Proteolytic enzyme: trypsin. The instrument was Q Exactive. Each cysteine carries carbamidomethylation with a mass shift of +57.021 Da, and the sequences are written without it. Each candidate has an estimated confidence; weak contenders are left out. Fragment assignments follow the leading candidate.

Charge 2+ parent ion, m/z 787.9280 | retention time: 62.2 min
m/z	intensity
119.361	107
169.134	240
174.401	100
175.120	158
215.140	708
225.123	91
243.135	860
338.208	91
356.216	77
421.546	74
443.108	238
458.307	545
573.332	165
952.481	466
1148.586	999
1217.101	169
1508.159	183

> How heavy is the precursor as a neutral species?
The calculation (m/z − 1.00728) × 2 returns 1573.841 Da.

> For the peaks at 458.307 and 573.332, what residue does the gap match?
The residue matching the gap of 115.025 is asparagine (N) with deamidation, residue mass 115.027.

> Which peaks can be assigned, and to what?
175.120 is y1 | 215.140 is a2 | 225.123 is b2-18 | 243.135 is b2 | 338.208 is b3-18 | 356.216 is b3 | 458.307 is y4 | 573.332 is y5 | 952.481 is y8 | 1148.586 is y10

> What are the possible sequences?
ELLAPVSYEN(deam)GILR, confident, 99%

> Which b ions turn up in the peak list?
b2 and b3.